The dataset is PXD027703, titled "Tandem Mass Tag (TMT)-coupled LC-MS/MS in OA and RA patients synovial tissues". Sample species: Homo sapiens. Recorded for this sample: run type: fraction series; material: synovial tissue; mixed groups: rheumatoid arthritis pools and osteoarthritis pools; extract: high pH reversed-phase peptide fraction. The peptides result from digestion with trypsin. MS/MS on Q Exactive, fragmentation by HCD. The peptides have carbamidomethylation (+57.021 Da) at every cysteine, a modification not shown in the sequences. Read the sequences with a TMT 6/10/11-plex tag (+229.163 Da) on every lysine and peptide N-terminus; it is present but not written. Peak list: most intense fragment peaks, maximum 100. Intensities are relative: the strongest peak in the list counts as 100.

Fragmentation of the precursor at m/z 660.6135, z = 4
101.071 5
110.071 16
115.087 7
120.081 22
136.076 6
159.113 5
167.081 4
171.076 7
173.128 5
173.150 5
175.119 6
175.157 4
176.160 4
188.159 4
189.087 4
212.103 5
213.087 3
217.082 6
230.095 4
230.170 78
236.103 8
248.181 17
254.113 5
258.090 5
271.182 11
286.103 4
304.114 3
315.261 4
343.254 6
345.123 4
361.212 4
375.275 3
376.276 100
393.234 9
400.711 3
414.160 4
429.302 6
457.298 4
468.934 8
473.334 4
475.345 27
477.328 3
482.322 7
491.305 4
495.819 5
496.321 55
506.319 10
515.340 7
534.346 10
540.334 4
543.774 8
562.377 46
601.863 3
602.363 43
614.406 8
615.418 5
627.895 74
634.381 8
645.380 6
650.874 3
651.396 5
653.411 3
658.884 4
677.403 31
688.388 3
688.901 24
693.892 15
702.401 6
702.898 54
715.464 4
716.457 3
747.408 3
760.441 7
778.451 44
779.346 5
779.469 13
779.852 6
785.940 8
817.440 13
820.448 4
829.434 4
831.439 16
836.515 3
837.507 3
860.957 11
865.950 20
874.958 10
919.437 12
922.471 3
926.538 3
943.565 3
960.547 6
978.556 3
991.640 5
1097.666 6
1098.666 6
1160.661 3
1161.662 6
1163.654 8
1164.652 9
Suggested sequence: YIQKPDNSPCSITDSVK
Assignment confidence: firm, 99%
Other contenders: nothing close
Chemical formula: C107[13C]12H194N25[15N]3O36S; Calculated monoisotopic mass: 2638.4245 Da; Precursor error: +0.2 ppm; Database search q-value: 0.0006; From protein: Target of Nesh-SH3 (ABI3BP, Q7Z7G0); Position in protein: 798-814; Precursor neutral mass: 2638.425 Da; Residues whose order the peaks leave open: P5-D6, N7-S8, P9-C10
Explained peaks:
y1: 376.28
intact tag: 230.17
b4²⁺: 496.32
b8²⁺: 702.90
y3: 562.38
y5: 778.45
b6²⁺: 602.36
y4: 677.40
y2: 475.35
b11-H2O²⁺: 865.95
b10²⁺: 831.44
b8-H2O²⁺: 693.89
b11²⁺: 874.96
b2: 506.32
b1: 393.23
b3: 634.38
y5-H2O: 760.44
imm Y: 136.08
TD internal: 217.08
PC internal: 258.09
b4: 991.64
imm Q: 101.07
TD-CO internal: 189.09
SPC internal: 345.12
TDS-H2O internal: 286.10
PC-CO internal: 230.10
PDNS internal: 414.16
b7-NH3²⁺: 650.87
TDS internal: 304.11
PD internal: 213.09